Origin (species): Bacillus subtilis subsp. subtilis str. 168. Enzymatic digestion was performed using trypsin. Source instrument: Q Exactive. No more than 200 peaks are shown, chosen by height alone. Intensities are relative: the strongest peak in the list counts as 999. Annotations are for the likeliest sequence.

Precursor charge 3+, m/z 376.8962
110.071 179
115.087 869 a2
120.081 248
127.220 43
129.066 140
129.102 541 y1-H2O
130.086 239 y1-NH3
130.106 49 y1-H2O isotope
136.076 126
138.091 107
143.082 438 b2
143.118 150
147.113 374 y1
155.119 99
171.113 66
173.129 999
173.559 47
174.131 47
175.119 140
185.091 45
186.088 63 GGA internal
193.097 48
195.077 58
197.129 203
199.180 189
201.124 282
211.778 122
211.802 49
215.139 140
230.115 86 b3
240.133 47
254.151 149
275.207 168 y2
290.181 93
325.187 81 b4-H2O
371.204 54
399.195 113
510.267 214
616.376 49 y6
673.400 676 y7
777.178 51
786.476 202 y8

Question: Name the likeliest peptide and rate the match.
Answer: AASLIGGANVKK 99%

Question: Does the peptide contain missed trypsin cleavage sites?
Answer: Missed cleavages: 1; C-terminal to K11.

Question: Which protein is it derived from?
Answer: Probable ATP-dependent RNA helicase YfmL (yfmL, O34750), residues 103 to 114.

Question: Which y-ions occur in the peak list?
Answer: y1, y2, y6, y7 and y8.